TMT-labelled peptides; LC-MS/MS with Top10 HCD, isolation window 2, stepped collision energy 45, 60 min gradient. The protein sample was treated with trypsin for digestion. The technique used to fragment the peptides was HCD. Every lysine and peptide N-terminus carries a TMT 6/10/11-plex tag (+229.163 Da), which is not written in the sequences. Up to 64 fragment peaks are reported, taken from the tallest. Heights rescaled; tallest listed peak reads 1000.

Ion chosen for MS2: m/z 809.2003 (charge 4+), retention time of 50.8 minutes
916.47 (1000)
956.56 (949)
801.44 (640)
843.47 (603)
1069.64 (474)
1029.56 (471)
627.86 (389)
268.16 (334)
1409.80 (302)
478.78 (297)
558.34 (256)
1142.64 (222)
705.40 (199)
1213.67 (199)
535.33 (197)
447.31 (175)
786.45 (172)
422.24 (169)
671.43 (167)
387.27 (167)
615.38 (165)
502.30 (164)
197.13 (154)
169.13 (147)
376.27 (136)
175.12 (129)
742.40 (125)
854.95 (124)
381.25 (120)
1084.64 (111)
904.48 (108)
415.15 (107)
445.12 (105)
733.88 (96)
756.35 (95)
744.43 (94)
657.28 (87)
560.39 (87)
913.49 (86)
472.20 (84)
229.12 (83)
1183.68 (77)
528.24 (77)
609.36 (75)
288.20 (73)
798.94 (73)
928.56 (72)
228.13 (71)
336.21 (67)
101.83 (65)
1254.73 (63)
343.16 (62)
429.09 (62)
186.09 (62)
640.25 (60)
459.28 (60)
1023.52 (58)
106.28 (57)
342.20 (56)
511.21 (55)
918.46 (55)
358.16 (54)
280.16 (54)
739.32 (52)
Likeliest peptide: TQVLDGLINANDIEVPVALIDGEIDVLR
Assignment confidence: good, 90%
PTMs: only the fixed ones; Chemical formula: C140[13C]4H242N35[15N]O47; Theoretical neutral mass: 3232.7758 Da; Precursor error: -1.1 ppm; Share of listed intensity explained: 72%; Precursor neutral mass: 3232.772 Da
Peaks accounted for: 169.13 [internal VP-CO], 175.12 [y1], 186.09 [internal NA], 197.13 [internal VP], 228.13 [internal QV], 229.12 [internal LD], 268.16 [internal PVA], 288.20 [y2], 342.20 [internal IEV], 343.16 [internal NDI], 358.16 [internal DIE], 381.25 [internal PVAL], 387.27 [y3], 415.15 [internal NAND], 459.28 [b2], 472.20 [internal NDIE], 502.30 [y4], 558.34 [b3], 609.36 [internal PVALID], 615.38 [y5], 671.43 [b4], 705.40 [y13^2], 744.43 [y6], 786.45 [b5], 801.44 [y7], 843.47 [b6], 916.47 [y8], 928.56 [a7], 956.56 [b7], 1029.56 [y9], 1069.64 [b8], 1142.64 [y10], 1183.68 [b9], 1213.67 [y11], 1254.73 [b10], 1409.80 [y13]